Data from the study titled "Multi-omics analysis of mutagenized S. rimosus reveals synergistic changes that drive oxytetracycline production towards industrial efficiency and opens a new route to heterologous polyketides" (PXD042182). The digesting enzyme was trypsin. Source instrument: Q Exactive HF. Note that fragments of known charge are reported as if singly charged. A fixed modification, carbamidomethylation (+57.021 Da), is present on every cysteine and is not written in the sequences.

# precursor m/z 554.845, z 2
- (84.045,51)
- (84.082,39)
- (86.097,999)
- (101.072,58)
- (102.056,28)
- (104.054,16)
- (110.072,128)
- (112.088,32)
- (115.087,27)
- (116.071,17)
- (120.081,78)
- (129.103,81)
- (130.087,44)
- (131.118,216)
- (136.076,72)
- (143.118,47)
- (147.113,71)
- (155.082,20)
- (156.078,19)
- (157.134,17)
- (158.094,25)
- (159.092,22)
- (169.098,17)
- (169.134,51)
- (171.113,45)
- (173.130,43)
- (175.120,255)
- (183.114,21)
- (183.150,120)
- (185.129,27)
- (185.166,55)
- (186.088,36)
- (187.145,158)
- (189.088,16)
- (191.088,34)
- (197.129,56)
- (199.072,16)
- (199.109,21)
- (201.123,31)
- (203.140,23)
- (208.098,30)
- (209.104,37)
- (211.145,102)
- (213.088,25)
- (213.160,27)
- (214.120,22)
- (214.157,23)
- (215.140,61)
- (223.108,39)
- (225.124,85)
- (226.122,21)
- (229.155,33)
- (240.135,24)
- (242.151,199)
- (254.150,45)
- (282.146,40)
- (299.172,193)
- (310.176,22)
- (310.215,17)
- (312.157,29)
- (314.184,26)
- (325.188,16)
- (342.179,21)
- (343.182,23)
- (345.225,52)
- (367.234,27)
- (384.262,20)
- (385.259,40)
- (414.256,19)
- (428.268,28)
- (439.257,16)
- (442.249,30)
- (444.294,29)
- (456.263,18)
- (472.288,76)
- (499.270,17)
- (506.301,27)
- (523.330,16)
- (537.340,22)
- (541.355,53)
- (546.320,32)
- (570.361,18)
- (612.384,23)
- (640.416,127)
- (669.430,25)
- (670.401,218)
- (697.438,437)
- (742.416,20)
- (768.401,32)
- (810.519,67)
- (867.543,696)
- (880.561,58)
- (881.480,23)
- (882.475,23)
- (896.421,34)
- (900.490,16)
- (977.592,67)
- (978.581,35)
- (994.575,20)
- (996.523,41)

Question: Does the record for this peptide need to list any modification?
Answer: The answer is no.

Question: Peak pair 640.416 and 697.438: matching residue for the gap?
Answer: Here the gap is 57.022, a match for glycine (G) with its residue mass of 57.021.

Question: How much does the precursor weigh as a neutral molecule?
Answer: 1107.675 Da, obtained as 2 × (m/z − 1.00728).

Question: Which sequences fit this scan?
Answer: LQGIGPVVGLR 99%

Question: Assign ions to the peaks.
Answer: immonium Q-NH3 = 84.045, immonium L/I = 86.097, immonium Q = 101.072, immonium R-NH3 = 112.088, internal GI-CO = 143.118, internal GP = 155.082, y1-NH3 = 158.094, internal PV-CO = 169.134, internal GI = 171.113, y1 = 175.120, internal QG = 186.088, internal PV = 197.129, a2 = 214.157, b2-NH3 = 225.124, b2 = 242.151, internal GPV = 254.150, b3-NH3 = 282.146, b3 = 299.172, internal GIGP = 325.188, y3 = 345.225, internal IGPV = 367.234, y4 = 444.294, y6 = 640.416, y7 = 697.438, y8 = 810.519, y9 = 867.543, y10-NH3 = 978.581